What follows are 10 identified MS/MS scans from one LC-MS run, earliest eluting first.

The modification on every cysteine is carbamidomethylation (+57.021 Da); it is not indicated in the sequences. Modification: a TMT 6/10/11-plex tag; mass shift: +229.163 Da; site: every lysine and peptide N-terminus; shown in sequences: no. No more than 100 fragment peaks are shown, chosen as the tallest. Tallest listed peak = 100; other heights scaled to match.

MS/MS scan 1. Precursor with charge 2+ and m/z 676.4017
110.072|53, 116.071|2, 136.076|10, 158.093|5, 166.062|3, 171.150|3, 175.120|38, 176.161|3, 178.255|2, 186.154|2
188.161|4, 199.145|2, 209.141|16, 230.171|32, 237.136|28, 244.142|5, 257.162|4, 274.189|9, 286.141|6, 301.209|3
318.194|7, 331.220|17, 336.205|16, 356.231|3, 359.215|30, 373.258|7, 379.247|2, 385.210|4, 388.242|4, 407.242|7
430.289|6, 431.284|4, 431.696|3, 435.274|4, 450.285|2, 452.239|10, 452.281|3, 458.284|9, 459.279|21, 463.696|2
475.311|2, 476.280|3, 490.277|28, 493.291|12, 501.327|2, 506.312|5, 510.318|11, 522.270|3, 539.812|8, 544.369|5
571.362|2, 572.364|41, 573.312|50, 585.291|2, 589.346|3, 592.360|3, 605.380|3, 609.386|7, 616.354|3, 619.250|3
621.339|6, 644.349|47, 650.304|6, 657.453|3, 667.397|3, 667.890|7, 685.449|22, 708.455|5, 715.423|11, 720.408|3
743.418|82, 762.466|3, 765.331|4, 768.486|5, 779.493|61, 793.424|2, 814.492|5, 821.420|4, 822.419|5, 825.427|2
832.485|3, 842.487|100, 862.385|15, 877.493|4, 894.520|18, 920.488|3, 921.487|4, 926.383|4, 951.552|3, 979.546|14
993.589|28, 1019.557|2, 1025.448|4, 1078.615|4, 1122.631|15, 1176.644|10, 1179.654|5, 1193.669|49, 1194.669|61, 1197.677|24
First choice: EVDAVVHVVR (99%)
Fragment ions: {"842.487": "b6", "743.418": "b5", "779.493": "y7", "110.072": "Imm-H", "573.312": "b3", "644.349": "b4", "175.120": "y1", "230.171": "cleaved tag", "359.215": "b1", "993.589": "y9", "490.277": "b7^2+", "237.136": "internal VH", "894.520": "y8", "331.220": "a1", "336.205": "internal VVH", "209.141": "internal VH-CO", "979.546": "b7", "493.291": "y4-NH3", "510.318": "y4", "715.423": "a5", "274.189": "y2", "458.284": "b2", "539.812": "b8^2+", "407.242": "internal AVVH", "609.386": "y5", "667.890": "parent-NH3^2+", "373.258": "y3", "286.141": "internal VDA", "430.289": "a2", "708.455": "y6", "158.093": "y1-NH3", "814.492": "a6", "1078.615": "b8", "257.162": "y2-NH3", "877.493": "y8-NH3", "385.210": "internal VDAV", "435.274": "internal VVHV", "667.397": "parent-H2O^2+", "356.231": "y3-NH3", "171.150": "internal VV-CO", "592.360": "y5-NH3", "762.466": "y7-NH3", "951.552": "a7", "616.354": "a4", "589.346": "b9^2+", "199.145": "internal VV"}

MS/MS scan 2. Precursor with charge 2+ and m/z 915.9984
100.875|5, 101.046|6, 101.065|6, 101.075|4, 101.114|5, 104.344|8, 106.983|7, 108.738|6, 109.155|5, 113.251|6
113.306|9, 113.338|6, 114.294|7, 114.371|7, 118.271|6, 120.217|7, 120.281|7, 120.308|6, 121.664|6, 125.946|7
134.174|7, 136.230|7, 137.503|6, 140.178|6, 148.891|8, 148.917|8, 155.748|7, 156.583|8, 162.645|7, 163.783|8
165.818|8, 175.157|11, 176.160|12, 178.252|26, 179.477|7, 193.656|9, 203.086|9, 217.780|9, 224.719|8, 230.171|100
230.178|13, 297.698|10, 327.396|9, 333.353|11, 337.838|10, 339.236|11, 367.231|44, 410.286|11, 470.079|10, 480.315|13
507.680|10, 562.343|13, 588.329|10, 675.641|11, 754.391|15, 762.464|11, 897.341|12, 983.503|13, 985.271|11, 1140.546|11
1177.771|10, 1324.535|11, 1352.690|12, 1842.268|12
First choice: HLNCLDSSIGEK (90%)
Fragment ions: {"230.171": "cleaved tag", "367.231": "b1", "754.391": "b4", "480.315": "b2", "562.343": "y3", "339.236": "a1", "762.464": "y5"}

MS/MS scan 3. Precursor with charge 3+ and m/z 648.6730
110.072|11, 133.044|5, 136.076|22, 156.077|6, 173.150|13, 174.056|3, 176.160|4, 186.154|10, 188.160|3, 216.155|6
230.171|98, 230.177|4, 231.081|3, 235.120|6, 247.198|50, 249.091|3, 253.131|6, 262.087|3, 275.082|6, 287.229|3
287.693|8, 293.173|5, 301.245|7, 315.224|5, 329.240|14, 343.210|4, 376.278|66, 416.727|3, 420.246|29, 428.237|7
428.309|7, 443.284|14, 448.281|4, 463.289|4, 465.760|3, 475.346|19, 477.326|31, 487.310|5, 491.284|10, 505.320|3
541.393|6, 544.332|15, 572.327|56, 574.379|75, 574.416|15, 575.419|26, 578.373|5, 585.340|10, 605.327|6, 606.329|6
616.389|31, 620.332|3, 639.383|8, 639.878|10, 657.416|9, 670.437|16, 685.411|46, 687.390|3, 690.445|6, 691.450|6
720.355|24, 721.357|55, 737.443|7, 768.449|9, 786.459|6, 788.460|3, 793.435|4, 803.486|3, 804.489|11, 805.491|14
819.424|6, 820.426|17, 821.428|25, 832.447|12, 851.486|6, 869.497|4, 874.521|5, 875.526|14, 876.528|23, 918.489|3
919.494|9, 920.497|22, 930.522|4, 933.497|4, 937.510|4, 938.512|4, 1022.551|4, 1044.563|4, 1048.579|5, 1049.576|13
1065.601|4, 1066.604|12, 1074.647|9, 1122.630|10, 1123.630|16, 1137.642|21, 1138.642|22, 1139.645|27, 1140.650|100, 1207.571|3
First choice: VNEIM[Oxidation]TCNYPTK (99%)
Fragment ions: {"230.171": "cleaved tag", "574.379": "y3", "376.278": "y1", "572.327": "b3", "685.411": "b4", "477.326": "y2", "136.076": "Imm-Y", "544.332": "a3", "329.240": "b1", "443.284": "b2", "832.447": "b5", "657.416": "a4", "768.449": "b5-CH4SO", "287.693": "y3^2+", "737.443": "y4", "301.245": "a1", "851.486": "y5", "133.044": "Imm-C(cam)", "869.497": "b6-CH4SO", "933.497": "b6", "1207.571": "b8"}

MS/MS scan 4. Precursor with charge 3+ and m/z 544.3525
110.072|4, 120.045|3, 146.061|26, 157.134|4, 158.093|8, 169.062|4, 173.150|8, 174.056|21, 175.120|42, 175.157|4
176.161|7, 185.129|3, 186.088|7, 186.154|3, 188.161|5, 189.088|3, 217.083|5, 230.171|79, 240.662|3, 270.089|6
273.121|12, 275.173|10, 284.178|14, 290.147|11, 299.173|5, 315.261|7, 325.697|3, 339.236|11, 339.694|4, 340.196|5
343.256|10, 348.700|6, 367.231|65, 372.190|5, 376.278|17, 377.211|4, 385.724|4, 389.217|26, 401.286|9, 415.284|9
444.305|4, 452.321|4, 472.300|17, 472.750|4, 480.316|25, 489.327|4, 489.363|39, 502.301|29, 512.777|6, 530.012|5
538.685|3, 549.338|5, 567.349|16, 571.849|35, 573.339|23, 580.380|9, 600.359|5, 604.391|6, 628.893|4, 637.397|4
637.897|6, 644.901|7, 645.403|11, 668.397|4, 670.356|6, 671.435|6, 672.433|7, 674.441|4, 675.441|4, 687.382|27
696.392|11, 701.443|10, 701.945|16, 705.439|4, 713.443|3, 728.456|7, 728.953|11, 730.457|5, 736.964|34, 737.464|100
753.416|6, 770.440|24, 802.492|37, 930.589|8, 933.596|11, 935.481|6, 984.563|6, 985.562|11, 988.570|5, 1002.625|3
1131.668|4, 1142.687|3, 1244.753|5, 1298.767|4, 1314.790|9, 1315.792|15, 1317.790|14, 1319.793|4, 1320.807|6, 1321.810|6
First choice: LEKPTDLK (99%)
Fragment ions: {"230.171": "cleaved tag", "489.363": "y2", "802.492": "y5", "571.849": "b6^2+", "376.278": "y1", "472.300": "b2", "343.256": "b1", "415.284": "b3^2+", "580.380": "y6^2+", "315.261": "a1", "644.901": "y7^2+", "604.391": "y3", "705.439": "y4", "444.305": "a2", "1142.687": "b6"}

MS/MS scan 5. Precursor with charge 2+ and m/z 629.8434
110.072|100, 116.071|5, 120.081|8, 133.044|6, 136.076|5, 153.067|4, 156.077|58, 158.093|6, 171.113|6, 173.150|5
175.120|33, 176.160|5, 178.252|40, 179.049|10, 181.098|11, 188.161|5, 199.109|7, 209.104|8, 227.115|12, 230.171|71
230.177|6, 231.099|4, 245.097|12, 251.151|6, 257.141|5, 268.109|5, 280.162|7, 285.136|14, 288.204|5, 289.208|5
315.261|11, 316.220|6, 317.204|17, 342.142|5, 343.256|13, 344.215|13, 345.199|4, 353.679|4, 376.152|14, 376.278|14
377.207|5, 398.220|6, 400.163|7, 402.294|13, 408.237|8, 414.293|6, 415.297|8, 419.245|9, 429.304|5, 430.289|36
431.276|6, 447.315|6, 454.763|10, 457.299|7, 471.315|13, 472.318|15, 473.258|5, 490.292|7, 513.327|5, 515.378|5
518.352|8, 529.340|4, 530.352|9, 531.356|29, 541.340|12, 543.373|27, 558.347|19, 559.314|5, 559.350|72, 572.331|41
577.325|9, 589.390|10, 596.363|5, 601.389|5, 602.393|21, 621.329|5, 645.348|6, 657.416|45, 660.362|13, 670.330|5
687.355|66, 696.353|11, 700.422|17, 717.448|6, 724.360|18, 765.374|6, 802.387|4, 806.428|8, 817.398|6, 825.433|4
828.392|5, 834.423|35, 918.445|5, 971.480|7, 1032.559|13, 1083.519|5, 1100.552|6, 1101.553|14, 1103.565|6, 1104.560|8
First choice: NLDDFHLR (99%)
Fragment ions: {"110.072": "Imm-H", "230.171": "cleaved tag", "687.355": "b4", "572.331": "b3", "834.423": "b5", "175.120": "y1", "344.215": "b1", "408.237": "y3-NH3", "120.081": "Imm-F", "806.428": "a5", "457.299": "b2", "400.163": "internal DFH", "971.480": "b6", "158.093": "y1-NH3", "817.398": "b5-NH3", "398.220": "internal FHL", "316.220": "a1", "670.330": "b4-NH3", "288.204": "y2", "429.304": "a2", "621.329": "parent-NH3^2+", "802.387": "y6"}

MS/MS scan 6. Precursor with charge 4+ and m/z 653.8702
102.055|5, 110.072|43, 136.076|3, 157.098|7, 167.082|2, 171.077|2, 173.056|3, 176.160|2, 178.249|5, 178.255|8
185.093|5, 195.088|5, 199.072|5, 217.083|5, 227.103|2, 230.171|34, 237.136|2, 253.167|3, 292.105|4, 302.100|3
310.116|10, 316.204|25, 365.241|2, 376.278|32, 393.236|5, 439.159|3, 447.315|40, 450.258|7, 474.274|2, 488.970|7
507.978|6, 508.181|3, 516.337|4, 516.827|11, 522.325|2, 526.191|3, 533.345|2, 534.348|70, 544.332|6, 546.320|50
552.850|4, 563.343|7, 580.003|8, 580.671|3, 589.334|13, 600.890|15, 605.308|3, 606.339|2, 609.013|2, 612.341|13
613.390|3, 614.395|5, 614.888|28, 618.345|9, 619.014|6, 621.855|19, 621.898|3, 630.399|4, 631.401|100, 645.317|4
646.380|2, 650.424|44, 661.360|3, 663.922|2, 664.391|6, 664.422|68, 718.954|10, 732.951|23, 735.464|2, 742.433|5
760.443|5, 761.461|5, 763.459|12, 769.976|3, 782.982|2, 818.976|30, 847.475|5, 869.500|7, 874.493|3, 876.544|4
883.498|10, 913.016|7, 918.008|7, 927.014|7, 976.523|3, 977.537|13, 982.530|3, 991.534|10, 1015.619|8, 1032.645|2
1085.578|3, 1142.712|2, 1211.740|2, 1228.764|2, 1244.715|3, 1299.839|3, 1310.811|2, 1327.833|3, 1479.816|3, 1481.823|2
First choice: YGLTVLRPVVHGDESEPSAK (99%)
Fragment ions: {"631.401": "y4", "534.348": "y3", "664.422": "b10^2+", "546.320": "b13^3+", "110.072": "Imm-H", "447.315": "y2", "230.171": "cleaved tag", "376.278": "y1", "818.976": "b13^2+", "614.888": "b9^2+", "316.204": "y4^2+", "732.951": "b11^2+", "589.334": "b14^3+", "763.459": "b5", "516.827": "b7^2+", "991.534": "b16^2+", "310.116": "internal HGD", "883.498": "b14^2+", "618.345": "b15^3+", "1015.619": "b7-NH3", "563.343": "b3", "488.970": "b11^3+", "157.098": "internal PS-CO", "918.008": "b15-H2O^2+", "927.014": "b15^2+", "450.258": "b2", "664.391": "b4", "507.978": "b12^3+", "185.093": "internal PS", "742.433": "y5-H2O", "199.072": "internal ES-H2O", "761.461": "b12^2+", "847.475": "y6", "217.083": "internal ES", "195.088": "internal HG", "102.055": "Imm-E", "393.236": "b1", "760.443": "y5", "876.544": "b6", "516.337": "y3-H2O", "173.056": "internal GD", "661.360": "b16^3+", "439.159": "internal HGDE", "613.390": "y4-H2O", "1299.839": "a10", "1327.833": "b10", "605.308": "internal PVVHGD", "136.076": "Imm-Y", "976.523": "y7", "302.100": "internal GDE", "874.493": "b14-H2O^2+", "982.530": "b16-H2O^2+", "1211.740": "b9-NH3", "237.136": "internal VH", "167.082": "internal PS-H2O", "1310.811": "b10-NH3", "646.380": "b4-H2O", "1228.764": "b9", "1032.645": "b7", "365.241": "a1", "735.464": "a5", "227.103": "internal EP"}

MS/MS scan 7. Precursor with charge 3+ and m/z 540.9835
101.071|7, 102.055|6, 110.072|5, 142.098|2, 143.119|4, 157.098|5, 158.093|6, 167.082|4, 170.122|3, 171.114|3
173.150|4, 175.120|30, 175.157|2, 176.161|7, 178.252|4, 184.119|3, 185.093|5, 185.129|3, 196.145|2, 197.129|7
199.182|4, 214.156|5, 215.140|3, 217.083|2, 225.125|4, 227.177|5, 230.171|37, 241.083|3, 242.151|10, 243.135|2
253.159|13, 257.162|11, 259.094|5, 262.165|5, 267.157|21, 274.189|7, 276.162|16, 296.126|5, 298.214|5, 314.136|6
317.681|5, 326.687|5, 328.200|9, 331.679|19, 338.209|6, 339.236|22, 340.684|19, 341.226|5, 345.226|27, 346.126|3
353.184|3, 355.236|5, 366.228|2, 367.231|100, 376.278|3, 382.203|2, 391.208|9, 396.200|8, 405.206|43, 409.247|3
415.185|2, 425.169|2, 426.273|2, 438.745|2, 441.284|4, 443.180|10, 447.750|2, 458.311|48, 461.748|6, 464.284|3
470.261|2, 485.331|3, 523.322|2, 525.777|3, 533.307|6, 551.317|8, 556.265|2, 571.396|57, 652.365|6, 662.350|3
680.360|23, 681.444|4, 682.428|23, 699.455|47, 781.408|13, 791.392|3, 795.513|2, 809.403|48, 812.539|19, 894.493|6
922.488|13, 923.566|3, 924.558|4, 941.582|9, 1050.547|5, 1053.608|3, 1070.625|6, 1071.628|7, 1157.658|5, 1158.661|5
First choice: HPSEELQLLAVR (99%)
Fragment ions: {"367.231": "b1", "571.396": "y5", "809.403": "b5", "458.311": "y4", "699.455": "y6", "405.206": "b5^2+", "230.171": "cleaved tag", "175.120": "y1", "345.226": "y3", "680.360": "b4", "682.428": "y6-NH3", "339.236": "a1", "267.157": "b3-H2O^2+", "331.679": "b4-H2O^2+", "812.539": "y7", "340.684": "b4^2+", "276.162": "b3^2+", "922.488": "b6", "781.408": "a5", "257.162": "y2-NH3", "242.151": "internal LQ", "443.180": "internal PSEE", "941.582": "y8", "328.200": "y3-NH3", "551.317": "b3", "396.200": "b5-H2O^2+", "274.189": "y2", "1071.628": "y9 13C", "101.071": "Imm-Q", "1070.625": "y9", "652.365": "a4", "461.748": "b6^2+", "102.055": "Imm-E", "894.493": "a6", "533.307": "b3-H2O", "158.093": "y1-NH3", "314.136": "internal PSE", "1158.661": "y10 13C", "296.126": "internal PSE-H2O", "355.236": "internal LQL", "298.214": "internal LLA", "1050.547": "b7", "185.093": "internal PS", "110.072": "Imm-H", "157.098": "internal PS-CO", "214.156": "internal LQ-CO", "227.177": "internal LL", "1157.658": "y10", "259.094": "internal EE", "924.558": "y8-NH3", "441.284": "y4-NH3", "143.119": "internal AV-CO", "167.082": "internal PS-H2O", "199.182": "internal LL-CO", "225.125": "internal EL-H2O", "346.126": "internal SEE", "464.284": "b2", "525.777": "b7^2+", "185.129": "internal LA", "171.114": "internal AV", "662.350": "b4-H2O", "215.140": "internal EL-CO", "241.083": "internal EE-H2O", "184.119": "b1^2+", "1053.608": "y9-NH3", "923.566": "y8-H2O", "791.392": "b5-H2O", "426.273": "internal QLLA", "523.322": "a3", "217.083": "internal SE", "795.513": "y7-NH3", "556.265": "internal PSEEL", "243.135": "internal EL"}

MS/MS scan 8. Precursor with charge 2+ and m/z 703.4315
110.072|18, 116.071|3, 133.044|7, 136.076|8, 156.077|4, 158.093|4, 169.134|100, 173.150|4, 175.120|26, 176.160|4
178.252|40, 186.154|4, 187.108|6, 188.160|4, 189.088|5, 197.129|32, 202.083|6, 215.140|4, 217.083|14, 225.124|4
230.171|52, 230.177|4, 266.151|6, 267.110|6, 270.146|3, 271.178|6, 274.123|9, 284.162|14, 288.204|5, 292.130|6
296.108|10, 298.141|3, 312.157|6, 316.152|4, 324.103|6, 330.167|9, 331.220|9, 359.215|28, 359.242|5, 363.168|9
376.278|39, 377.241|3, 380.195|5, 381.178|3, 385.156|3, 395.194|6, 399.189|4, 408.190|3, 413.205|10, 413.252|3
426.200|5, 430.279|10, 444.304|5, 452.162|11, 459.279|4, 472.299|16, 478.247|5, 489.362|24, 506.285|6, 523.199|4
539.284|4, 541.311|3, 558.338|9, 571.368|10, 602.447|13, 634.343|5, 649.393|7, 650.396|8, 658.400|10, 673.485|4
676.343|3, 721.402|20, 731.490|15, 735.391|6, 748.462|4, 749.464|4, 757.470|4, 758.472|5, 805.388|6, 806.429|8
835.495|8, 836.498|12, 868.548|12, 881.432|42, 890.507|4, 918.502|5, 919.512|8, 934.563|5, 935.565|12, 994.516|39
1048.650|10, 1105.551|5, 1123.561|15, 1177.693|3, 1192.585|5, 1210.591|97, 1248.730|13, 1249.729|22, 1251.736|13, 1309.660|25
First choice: EIVSVCIK (90%)
Fragment ions: {"230.171": "cleaved tag", "376.278": "y1", "359.215": "b1", "489.362": "y2", "472.299": "b2", "658.400": "b4", "571.368": "b3", "331.220": "a1", "835.495": "y5", "649.393": "y3", "133.044": "Imm-C(cam)", "444.304": "a2", "934.563": "y6", "757.470": "b5", "748.462": "y4"}

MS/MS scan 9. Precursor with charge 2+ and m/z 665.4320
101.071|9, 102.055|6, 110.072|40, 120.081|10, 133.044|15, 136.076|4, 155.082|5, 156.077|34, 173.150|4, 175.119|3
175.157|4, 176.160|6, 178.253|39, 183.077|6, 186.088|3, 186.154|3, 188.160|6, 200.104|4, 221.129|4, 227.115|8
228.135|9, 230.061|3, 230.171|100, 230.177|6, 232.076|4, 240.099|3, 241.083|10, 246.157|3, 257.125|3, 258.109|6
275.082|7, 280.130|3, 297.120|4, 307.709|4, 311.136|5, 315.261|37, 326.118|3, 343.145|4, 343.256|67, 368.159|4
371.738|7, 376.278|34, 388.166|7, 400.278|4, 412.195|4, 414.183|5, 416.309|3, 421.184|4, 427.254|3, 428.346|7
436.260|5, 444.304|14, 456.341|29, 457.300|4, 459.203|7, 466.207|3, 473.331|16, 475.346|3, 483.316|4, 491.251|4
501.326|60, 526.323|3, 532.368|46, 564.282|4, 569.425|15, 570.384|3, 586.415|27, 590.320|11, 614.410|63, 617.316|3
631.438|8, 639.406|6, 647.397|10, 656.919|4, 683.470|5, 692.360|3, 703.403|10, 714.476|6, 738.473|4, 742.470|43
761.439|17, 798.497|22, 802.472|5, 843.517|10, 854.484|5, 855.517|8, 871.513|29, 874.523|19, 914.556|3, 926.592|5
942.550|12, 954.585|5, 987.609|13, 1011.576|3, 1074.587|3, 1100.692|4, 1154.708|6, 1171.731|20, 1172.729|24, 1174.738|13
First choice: LILNDGVK (99%)
Fragment ions: {"230.171": "cleaved tag", "343.256": "b1", "532.368": "y3", "315.261": "a1", "376.278": "y1", "456.341": "b2", "798.497": "b5", "874.523": "y6", "761.439": "y5", "569.425": "b3", "987.609": "y7", "647.397": "y4", "855.517": "b6", "428.346": "a2", "954.585": "b7", "926.592": "a7", "683.470": "b4", "656.919": "parent-NH3^2+", "475.346": "y2"}

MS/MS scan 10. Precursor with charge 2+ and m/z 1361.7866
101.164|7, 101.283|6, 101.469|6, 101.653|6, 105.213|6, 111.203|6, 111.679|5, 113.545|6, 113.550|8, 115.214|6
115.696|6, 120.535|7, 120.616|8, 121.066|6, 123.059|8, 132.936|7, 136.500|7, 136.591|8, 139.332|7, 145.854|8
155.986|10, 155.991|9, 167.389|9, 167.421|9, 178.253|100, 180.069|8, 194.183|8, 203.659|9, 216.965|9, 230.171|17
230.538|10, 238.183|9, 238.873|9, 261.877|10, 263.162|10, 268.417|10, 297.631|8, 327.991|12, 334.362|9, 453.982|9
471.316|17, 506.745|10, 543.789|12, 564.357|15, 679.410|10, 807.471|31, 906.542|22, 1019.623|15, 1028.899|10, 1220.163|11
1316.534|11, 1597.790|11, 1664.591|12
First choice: LQAHQVLLENANAALLTETSK (90%)
Fragment ions: {"807.471": "b5", "906.542": "b6", "230.171": "cleaved tag", "471.316": "b2", "1019.623": "b7", "564.357": "y3", "679.410": "b4"}

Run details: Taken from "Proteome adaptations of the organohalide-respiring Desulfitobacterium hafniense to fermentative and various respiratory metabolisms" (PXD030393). In terms of species, the sample is from Desulfitobacterium hafniense DCB-2. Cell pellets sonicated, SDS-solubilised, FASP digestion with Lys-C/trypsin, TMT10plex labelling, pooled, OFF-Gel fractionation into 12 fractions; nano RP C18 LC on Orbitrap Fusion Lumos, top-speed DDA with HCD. Sample details: strain: DCB-2; material: cells; extract: OFF-Gel peptide fraction; fraction: 05. Enzyme: trypsin. Mass spectrometer Orbitrap Fusion Lumos, fragmentation HCD.